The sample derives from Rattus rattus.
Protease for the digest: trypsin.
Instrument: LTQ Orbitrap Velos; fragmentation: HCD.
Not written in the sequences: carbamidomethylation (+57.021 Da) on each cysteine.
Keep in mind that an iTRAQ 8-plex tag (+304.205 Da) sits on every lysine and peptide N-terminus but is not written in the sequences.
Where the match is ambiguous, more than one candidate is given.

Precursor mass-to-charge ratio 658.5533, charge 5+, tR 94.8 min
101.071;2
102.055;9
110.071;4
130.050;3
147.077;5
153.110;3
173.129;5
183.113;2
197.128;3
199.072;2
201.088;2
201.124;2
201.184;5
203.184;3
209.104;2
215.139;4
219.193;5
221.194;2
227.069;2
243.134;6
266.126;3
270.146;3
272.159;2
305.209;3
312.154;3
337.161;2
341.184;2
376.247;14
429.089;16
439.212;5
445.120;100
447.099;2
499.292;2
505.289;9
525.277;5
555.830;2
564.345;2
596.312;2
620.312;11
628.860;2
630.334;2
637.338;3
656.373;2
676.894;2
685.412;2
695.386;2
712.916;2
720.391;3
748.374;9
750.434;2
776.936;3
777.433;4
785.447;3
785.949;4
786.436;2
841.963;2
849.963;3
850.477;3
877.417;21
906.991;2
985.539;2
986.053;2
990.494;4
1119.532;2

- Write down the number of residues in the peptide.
  Its length is 24 residues.

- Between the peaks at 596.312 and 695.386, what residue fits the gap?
  Difference 99.074, in line with valine (V) (residue mass 99.068).

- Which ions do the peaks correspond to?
  877.417 is b(5); 376.247 is b(1); 620.312 is b(3); 102.055 is E immonium; 505.289 is b(2); 748.374 is b(4); 243.134 is y(2)-17; 525.277 is y(4); 147.077 is y(1); 110.071 is H immonium; 990.494 is b(6); 785.949 is y(11)^2+ isotope; 777.433 is y(11)-17^2+ isotope; 850.477 is y(12)^2+ isotope; 130.050 is y(1)-17; 305.209 is tag ion; 849.963 is y(12)^2+; 785.447 is y(11)^2+; 776.936 is y(11)-17^2+; 695.386 is y(6); 564.345 is y(7)^2+; 676.894 is y(9)-17^2+; 555.830 is y(7)-17^2+; 986.053 is y(15)^2+ isotope; 337.161 is internal-AHQ; 101.071 is Q immonium; 1119.532 is b(7); 985.539 is y(15)^2+; 685.412 is y(9)^2+; 272.159 is internal-LSA; 628.860 is y(8)^2+; 596.312 is y(5)

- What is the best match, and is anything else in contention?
  AEDQELESLSAIEAELEKVAHQLQ [confident]

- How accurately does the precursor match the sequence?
  With a calculated m/z of 658.5542, the error comes to -1.4 ppm.

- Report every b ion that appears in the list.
  b1, b2, b3, b4, b5, b6 and b7.

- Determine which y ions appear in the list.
  y1, y4, y5, y6, y7, y8, y9, y11, y12 and y15.